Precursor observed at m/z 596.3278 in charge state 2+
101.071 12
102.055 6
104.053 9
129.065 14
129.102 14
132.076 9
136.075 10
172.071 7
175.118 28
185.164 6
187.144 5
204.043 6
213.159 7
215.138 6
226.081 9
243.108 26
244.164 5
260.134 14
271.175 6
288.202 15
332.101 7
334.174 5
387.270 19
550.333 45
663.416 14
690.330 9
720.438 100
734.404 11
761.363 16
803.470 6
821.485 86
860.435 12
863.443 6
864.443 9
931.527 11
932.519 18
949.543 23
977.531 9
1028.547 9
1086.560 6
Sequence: AGNQTGLYVLR
Estimated confidence: near certain, 99%
Modifications: none | Molecular formula: C52H86N16O16 | Calculated mass: 1190.6408 Da | Mass error: +0.2 ppm | Matched intensity: 74% | Taxon: Homo sapiens | Order taken from the database: A1-G2
Peaks accounted for: y1 = 175.118, y2 = 288.202, y3 = 387.270, y4 = 550.333, y5 = 663.416, y6 = 720.438, y7 = 821.485, y8 = 949.543, b2 = 129.065, b3 = 243.108, y2-NH3 = 271.175, y7-H2O = 803.470, y8-H2O = 931.527, y8-NH3 = 932.519, b3-NH3 = 226.081, a2 = 101.071, internal GN = 172.071, internal VL-CO = 185.164, internal VL = 213.159, internal GLY = 334.174, Y immonium = 136.075

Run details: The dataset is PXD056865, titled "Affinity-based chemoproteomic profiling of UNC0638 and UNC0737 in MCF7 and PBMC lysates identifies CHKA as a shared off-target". Sample origin: Homo sapiens. Experimental condition: strain: peripheral blood mononuclear cells; material: whole cell lysate; extract: affinity pull-down on immobilised UNC0965 (biotinylated UNC0638). Enzymatic digestion was performed using trypsin. Source instrument: Q Exactive. Fragment m/z values are singly charged equivalents where a charge could be assigned, and as recorded otherwise.